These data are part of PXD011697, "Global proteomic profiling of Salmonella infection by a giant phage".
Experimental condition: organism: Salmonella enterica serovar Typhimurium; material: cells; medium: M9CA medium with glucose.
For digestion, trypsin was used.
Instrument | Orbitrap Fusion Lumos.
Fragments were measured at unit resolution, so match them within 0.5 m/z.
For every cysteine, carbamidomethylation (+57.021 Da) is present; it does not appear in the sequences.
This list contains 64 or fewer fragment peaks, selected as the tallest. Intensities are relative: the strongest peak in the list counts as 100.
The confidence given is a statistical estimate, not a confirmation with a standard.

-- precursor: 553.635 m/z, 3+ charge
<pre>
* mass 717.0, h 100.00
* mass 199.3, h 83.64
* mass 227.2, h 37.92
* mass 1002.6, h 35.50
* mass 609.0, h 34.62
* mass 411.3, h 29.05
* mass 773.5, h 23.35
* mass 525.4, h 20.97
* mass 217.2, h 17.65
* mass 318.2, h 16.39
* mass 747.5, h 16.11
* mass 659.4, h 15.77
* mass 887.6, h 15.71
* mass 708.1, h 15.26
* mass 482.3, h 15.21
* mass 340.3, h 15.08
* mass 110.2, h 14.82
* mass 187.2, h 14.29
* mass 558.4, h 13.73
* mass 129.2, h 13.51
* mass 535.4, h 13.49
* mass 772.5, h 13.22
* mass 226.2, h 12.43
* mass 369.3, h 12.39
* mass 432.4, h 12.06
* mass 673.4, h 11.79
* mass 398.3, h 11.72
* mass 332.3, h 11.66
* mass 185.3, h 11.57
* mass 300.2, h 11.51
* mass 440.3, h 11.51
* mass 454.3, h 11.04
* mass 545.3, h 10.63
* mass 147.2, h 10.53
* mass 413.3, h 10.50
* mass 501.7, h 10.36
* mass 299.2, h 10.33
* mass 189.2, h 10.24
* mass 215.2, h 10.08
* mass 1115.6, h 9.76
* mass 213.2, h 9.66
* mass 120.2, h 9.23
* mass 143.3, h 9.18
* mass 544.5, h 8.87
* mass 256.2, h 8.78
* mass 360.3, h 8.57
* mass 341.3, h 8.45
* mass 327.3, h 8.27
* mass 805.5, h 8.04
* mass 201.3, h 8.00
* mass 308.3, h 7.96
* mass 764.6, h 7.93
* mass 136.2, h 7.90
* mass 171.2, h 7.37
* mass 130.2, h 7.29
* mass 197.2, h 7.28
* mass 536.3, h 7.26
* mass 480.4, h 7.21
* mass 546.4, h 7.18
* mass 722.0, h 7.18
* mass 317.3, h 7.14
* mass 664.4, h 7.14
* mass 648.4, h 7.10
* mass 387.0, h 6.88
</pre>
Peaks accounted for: 147.2 y1+; 432.4 y3+; 545.3 y4+; 659.4 y5+; 1002.6 y8+; 501.7 y8++; 1115.6 y9+; 609.0 y10++; 673.4 y11++; 717.0 y12++; 773.5 y13++; 227.2 b2+; 544.5 b5+; 129.2 y1-H2O+; 664.4 y11-H2O++; 708.1 y12-H2O++; 764.6 y13-H2O++; 199.3 a2+; 772.5 y6+ or b7+; 887.6 y7+ or b8+
Possible identities:
- LLSETIDDLNIREK, almost certain, 99%
Modified residues: none; Calculated mass: 1657.8887 Da; Intensity explained: 49%; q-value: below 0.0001